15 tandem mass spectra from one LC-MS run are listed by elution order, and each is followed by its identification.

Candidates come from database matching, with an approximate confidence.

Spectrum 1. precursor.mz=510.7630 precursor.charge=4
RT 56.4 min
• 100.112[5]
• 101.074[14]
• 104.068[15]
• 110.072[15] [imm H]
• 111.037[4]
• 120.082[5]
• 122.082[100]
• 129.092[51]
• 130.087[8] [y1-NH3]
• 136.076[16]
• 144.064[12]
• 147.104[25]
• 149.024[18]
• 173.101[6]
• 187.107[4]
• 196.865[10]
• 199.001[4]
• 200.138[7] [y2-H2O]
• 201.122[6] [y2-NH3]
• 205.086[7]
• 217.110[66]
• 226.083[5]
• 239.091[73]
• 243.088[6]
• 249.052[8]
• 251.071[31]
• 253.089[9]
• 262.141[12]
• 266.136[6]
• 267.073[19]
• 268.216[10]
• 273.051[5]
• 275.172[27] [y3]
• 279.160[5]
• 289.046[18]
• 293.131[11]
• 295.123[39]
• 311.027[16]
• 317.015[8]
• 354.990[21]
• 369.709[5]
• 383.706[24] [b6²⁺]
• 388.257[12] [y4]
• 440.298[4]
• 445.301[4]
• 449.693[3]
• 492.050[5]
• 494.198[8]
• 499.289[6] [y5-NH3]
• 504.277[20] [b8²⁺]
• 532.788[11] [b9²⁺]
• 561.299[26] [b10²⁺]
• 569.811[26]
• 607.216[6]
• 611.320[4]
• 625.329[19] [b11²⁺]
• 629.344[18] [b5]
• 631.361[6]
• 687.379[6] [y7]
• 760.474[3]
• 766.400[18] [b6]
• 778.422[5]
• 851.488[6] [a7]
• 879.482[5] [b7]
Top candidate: MREIVHIQGGQCGNQIGAK isolated at M+1
ID confidence: 99%
Intensity explained: 24% | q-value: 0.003 | Measured neutral mass: 2039.023 Da (M+1 peak)

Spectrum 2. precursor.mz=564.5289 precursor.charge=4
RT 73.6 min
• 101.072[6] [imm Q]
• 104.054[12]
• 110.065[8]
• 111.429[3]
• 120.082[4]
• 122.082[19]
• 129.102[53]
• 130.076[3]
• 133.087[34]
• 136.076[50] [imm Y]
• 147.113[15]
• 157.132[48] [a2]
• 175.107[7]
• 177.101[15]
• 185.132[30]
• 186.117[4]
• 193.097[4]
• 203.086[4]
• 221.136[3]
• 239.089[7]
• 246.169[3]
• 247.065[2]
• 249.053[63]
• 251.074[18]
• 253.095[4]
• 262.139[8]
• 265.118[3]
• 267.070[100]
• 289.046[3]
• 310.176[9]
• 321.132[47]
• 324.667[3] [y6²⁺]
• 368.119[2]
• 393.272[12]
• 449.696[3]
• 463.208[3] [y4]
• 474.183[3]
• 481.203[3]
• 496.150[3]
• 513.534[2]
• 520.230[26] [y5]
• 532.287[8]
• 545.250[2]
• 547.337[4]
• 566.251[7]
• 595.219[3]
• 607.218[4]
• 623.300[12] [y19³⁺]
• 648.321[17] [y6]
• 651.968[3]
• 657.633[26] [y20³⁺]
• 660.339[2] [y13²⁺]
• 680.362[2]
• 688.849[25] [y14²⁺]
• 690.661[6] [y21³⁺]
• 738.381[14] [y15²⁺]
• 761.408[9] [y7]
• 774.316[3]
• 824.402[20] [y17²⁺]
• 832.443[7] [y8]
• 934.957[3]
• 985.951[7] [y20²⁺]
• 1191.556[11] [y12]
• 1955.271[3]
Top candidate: ALVCGYGDVGKGCAQALKGQGCR isolated at M+1
ID confidence: 99%
Intensity explained: 35% | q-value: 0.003 | Measured neutral mass: 2254.086 Da (M+1 peak)

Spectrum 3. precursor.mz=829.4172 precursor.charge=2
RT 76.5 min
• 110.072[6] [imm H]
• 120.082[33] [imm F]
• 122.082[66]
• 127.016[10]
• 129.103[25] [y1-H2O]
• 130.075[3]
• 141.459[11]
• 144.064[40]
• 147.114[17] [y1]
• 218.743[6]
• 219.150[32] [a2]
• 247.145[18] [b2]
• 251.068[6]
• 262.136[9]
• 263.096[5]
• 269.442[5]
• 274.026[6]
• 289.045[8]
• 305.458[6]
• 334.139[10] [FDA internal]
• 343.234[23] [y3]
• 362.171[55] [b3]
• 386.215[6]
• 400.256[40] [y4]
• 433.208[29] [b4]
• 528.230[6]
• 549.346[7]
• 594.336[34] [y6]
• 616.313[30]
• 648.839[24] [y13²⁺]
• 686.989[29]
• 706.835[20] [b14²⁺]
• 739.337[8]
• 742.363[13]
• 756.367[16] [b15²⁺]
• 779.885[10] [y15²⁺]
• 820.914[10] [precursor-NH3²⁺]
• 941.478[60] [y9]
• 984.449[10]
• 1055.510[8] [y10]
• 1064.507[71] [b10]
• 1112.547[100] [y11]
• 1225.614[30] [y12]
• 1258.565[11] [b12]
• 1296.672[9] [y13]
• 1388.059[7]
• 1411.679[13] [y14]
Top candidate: VFDALGNPIDGHGPVK and a sodium ion in place of a proton (+21.982 Da), position not fixed by the fragments
ID confidence: 90%
Measured neutral mass: 1656.820 Da

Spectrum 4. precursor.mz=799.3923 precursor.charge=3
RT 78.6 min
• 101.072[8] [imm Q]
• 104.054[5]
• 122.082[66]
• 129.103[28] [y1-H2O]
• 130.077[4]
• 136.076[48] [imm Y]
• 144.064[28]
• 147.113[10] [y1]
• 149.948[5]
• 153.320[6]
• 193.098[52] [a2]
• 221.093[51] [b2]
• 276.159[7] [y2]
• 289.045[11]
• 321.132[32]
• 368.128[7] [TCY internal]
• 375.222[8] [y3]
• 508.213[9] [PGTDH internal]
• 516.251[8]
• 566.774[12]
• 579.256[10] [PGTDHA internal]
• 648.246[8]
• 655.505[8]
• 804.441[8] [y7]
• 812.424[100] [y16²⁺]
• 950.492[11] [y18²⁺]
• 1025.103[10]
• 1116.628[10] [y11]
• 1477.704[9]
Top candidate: GYATCYLPGTDHAGIATQTVVEK isolated at M+1
ID confidence: 90%
Intensity explained: 64% | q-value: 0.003 | Measured neutral mass: 2395.155 Da (M+1 peak)

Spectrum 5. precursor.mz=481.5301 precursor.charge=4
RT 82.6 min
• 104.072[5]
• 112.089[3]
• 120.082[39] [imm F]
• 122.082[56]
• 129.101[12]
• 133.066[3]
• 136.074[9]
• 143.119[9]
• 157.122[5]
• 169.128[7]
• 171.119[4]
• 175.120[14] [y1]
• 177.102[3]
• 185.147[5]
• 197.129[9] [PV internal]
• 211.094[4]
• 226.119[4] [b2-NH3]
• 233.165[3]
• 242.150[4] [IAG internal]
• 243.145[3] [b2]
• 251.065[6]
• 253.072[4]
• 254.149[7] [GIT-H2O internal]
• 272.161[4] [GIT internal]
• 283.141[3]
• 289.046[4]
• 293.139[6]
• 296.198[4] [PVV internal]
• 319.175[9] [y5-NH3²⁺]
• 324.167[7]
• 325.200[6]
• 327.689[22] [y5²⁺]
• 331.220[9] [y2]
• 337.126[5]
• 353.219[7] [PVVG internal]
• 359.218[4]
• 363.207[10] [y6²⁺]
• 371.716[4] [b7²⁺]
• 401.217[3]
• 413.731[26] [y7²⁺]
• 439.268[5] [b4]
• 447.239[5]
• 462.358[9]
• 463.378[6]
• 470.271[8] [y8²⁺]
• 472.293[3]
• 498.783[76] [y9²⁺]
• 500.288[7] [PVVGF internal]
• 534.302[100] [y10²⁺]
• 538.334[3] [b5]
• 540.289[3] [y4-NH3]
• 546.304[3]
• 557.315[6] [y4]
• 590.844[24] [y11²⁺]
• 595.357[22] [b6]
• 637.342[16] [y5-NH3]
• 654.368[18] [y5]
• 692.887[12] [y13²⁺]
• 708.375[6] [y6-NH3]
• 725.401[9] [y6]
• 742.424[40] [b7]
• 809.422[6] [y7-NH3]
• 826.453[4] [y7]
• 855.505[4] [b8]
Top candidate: NKPVVGFIAGITAPPERR isolated at M+1
ID confidence: 99%
Intensity explained: 73% | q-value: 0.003 | Measured neutral mass: 1922.091 Da (M+1 peak)

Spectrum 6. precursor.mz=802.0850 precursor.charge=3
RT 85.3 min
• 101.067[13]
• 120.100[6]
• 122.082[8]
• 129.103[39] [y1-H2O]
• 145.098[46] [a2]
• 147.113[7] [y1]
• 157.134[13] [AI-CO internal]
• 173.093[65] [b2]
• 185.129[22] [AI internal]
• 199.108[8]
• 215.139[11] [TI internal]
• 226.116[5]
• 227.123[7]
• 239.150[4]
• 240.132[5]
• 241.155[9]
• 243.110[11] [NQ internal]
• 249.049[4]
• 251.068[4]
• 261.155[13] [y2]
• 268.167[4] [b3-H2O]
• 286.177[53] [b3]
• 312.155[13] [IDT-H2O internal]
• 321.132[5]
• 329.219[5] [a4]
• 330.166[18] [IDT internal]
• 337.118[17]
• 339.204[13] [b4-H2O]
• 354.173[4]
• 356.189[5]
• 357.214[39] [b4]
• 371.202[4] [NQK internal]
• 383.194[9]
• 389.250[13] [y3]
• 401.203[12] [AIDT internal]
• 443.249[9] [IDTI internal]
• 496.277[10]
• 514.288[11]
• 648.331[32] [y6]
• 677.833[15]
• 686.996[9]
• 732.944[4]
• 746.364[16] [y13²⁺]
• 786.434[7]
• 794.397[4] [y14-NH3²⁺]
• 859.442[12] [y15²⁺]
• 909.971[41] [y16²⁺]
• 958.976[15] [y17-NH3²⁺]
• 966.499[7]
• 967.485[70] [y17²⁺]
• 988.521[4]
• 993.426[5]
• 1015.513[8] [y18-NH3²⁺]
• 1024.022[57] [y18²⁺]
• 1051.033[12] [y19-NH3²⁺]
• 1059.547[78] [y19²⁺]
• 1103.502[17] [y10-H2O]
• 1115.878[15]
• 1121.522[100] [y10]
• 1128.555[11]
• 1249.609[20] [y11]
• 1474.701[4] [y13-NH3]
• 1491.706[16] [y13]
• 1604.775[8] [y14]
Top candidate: TAIAIDTIINQKPNFDSGDKNK isolated at M+1
ID confidence: 90%
Intensity explained: 81% | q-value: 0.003 | Measured neutral mass: 2403.233 Da (M+1 peak)

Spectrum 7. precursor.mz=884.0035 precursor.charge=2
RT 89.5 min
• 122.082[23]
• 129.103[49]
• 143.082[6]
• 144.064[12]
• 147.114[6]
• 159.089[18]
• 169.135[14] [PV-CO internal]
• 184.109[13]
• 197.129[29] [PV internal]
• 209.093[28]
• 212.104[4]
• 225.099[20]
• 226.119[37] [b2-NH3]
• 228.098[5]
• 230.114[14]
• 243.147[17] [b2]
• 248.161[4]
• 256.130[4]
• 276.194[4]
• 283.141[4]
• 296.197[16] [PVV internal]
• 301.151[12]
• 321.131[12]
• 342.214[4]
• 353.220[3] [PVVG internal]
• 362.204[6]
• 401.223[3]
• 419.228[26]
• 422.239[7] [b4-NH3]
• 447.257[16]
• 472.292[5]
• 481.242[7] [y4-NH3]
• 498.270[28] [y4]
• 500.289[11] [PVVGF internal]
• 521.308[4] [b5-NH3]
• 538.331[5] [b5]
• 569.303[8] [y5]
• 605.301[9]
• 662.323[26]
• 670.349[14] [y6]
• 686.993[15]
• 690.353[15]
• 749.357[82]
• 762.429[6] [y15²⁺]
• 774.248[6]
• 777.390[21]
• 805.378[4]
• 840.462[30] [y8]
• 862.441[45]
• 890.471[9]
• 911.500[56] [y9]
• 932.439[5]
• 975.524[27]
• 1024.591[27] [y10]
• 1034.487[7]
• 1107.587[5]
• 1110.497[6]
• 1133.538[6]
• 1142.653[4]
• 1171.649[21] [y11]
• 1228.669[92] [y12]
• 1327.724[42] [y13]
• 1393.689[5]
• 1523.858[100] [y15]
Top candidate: NKPVVGFIAGITAPPER isolated at M+1
ID confidence: 99%
Intensity explained: 49% | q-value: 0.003 | Measured neutral mass: 1765.992 Da (M+1 peak)

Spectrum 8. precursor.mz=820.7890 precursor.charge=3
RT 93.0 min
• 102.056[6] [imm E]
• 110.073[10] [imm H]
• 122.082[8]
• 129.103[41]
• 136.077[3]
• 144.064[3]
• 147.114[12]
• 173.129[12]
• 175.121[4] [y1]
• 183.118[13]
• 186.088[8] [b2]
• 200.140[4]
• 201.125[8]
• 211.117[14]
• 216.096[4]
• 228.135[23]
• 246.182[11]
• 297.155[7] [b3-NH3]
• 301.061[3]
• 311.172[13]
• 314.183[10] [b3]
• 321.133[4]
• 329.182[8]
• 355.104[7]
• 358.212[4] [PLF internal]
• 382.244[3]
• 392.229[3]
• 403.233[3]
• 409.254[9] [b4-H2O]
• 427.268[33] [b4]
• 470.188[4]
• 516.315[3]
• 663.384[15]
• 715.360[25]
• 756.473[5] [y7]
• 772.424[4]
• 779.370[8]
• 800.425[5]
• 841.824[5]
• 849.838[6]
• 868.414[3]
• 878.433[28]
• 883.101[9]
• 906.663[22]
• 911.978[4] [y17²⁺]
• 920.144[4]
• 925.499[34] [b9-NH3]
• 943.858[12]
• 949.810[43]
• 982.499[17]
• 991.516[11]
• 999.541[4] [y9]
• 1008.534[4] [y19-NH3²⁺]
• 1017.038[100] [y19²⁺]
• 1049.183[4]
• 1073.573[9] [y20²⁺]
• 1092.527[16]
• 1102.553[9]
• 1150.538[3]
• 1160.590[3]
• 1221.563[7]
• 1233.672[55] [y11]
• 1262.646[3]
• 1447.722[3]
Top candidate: GQKIPLFSANGLPHNEIGAQIVR isolated at M+1
ID confidence: 90%
Intensity explained: 39% | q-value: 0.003 | Measured neutral mass: 2459.345 Da (M+1 peak)

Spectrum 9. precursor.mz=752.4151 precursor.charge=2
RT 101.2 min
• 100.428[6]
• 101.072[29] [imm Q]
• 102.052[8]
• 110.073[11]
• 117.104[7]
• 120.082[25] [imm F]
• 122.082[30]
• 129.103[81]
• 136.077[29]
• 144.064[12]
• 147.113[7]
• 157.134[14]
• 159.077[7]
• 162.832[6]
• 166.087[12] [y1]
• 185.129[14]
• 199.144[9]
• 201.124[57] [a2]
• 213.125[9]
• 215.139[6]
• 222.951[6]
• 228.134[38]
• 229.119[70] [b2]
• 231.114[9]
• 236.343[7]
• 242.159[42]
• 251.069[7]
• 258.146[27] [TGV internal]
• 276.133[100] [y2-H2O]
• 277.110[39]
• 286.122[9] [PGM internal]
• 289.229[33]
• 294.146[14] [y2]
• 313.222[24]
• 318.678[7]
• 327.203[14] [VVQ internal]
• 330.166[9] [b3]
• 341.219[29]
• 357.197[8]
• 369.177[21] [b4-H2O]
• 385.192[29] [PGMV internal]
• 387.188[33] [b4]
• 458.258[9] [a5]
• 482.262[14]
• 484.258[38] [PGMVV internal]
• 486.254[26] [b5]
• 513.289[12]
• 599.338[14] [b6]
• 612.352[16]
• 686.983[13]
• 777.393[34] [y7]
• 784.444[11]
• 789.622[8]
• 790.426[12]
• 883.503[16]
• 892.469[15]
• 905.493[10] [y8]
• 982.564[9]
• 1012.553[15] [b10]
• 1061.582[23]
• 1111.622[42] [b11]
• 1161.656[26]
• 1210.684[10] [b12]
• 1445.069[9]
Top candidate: VETGVLKPGMVVQF
ID confidence: 99%
Precursor mass error: -0.7 ppm | Intensity explained: 48% | Measured neutral mass: 1502.816 Da | Cleavage: one end was not made by the enzyme

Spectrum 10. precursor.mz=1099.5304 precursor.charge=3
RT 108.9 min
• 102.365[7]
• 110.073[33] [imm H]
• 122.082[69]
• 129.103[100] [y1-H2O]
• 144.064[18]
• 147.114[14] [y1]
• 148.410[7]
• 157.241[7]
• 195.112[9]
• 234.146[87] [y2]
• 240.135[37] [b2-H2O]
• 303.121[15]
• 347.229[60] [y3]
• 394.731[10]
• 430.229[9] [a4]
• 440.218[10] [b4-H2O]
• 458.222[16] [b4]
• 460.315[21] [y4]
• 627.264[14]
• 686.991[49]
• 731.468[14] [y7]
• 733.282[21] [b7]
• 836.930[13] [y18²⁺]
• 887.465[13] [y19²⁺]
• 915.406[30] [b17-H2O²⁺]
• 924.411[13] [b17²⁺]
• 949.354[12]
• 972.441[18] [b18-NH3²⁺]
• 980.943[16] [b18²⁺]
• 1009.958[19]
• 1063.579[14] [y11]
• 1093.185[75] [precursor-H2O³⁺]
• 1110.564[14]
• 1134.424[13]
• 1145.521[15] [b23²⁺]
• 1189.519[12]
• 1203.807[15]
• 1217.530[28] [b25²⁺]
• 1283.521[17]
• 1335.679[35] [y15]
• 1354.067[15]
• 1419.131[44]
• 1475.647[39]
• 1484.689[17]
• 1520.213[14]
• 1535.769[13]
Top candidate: KEAEGCDCLQGFQITHSLGGGTGSGMGTLLISK isolated at M+1
ID confidence: 90%
Intensity explained: 61% | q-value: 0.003 | Measured neutral mass: 3295.569 Da (M+1 peak)

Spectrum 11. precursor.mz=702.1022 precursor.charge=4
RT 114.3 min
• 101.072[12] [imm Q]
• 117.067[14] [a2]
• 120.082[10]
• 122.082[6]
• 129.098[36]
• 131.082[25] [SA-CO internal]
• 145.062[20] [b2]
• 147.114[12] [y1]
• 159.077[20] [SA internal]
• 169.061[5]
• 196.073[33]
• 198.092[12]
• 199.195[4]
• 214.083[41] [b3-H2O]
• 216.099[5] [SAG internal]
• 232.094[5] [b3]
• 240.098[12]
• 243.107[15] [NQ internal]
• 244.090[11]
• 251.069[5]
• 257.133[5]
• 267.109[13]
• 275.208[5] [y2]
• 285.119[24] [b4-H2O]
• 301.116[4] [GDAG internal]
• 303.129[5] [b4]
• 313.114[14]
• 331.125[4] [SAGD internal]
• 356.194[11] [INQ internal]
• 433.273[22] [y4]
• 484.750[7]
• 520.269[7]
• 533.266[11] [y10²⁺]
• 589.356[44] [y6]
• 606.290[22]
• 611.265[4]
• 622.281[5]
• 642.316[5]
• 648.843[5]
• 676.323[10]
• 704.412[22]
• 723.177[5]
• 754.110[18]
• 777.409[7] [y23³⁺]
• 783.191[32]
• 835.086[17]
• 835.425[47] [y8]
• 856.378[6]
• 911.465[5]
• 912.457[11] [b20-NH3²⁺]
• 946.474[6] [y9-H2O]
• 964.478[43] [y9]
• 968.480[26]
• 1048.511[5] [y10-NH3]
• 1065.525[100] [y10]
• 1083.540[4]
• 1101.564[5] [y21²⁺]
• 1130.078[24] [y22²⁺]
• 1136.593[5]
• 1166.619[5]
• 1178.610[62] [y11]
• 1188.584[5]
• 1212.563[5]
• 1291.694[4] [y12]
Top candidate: GSSAGDAGGAGDRVINQLLTEMDGVSAKK isolated at M+1
ID confidence: 99%
Intensity explained: 62% | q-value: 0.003 | Measured neutral mass: 2804.380 Da (M+1 peak)

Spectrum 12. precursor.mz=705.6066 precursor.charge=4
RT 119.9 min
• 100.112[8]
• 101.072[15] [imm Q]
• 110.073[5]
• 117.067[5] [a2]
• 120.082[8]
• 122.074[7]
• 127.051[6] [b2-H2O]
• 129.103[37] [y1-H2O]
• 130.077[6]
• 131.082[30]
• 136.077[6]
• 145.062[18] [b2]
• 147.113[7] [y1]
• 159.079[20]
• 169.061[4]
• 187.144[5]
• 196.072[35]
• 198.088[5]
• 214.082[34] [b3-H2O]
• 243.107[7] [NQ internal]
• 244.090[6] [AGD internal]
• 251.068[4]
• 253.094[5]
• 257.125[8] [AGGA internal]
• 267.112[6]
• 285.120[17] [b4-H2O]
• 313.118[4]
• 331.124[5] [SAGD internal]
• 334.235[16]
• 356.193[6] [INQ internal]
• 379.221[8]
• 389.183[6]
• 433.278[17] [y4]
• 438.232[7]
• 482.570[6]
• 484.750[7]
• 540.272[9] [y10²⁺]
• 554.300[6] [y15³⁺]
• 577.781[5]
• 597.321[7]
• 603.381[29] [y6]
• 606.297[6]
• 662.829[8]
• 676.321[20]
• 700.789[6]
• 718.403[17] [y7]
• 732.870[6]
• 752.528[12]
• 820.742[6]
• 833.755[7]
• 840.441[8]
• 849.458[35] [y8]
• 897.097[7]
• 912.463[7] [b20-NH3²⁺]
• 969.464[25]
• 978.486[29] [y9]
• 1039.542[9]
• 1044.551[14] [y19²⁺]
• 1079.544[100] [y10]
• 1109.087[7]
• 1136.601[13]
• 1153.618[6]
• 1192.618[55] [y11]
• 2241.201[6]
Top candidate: GSSAGDAGGAGDRVINQLLTEMDGISAKK isolated at M+1
ID confidence: 90%
Intensity explained: 57% | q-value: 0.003 | Measured neutral mass: 2818.397 Da (M+1 peak)

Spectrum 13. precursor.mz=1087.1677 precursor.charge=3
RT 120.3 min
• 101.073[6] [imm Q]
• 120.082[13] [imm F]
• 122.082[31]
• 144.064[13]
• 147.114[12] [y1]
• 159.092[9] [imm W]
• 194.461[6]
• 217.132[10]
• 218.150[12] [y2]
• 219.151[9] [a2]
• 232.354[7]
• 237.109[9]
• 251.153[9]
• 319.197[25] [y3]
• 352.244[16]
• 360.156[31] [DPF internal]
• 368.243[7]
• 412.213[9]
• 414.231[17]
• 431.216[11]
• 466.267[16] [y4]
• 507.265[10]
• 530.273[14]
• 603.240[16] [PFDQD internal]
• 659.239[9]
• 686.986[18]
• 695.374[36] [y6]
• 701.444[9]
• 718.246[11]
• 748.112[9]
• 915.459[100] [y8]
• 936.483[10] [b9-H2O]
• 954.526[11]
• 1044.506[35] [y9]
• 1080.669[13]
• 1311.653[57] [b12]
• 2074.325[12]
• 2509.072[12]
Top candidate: FVSSHPIVSIEDPFDQDDWEGYTQFTAK isolated at M+1
ID confidence: 90%
Intensity explained: 59% | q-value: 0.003 | Measured neutral mass: 3258.481 Da (M+1 peak)

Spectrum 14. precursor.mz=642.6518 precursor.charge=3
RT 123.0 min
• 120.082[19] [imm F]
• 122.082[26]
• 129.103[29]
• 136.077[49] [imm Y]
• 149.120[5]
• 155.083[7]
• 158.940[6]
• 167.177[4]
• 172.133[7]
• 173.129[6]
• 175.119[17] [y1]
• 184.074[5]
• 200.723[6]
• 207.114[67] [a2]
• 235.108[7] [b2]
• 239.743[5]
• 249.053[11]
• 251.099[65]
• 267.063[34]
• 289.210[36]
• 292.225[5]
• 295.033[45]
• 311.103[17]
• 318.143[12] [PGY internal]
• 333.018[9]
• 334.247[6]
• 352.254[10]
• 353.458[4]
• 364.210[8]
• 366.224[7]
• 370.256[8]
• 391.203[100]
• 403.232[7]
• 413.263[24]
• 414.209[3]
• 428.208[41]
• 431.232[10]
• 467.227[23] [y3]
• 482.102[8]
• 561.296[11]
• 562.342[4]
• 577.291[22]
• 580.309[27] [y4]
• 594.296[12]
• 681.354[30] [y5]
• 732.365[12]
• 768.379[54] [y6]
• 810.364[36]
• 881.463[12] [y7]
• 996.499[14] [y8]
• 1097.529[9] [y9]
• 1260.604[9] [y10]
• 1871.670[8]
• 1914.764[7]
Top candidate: SFPGYLYTDLSTIYER isolated at M+1
ID confidence: 99%
Intensity explained: 34% | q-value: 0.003 | Measured neutral mass: 1924.934 Da (M+1 peak)

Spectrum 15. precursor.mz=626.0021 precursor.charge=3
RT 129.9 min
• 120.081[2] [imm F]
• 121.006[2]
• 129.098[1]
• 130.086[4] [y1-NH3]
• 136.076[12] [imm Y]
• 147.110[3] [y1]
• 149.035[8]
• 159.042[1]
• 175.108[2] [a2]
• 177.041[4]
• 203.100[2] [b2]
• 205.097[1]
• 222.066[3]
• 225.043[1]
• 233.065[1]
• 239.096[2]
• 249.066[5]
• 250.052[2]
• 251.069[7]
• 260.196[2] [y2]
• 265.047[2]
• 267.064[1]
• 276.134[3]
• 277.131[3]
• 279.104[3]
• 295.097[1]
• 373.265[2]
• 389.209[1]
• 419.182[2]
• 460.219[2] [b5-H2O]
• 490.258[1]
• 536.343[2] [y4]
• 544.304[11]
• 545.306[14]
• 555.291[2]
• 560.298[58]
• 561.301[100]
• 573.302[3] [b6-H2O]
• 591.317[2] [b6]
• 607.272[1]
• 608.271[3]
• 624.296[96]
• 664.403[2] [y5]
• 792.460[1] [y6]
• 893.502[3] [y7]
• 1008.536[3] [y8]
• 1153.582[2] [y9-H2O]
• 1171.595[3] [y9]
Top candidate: TTGFALIYDTQQYLLK isolated at M+1
ID confidence: 90%
Intensity explained: 13% | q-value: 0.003 | Measured neutral mass: 1874.984 Da (M+1 peak)

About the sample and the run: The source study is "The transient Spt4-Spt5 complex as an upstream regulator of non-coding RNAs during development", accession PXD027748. Sample from Paramecium tetraurelia. Conditions of this sample: material: whole-cell extract; time: beginning of sexual cycle (meiosis); medium: WGP medium, then starved; extract: anti-FLAG immunoprecipitate. Protein digestion was performed with trypsin. The experiment used Q Exactive as its mass spectrometer.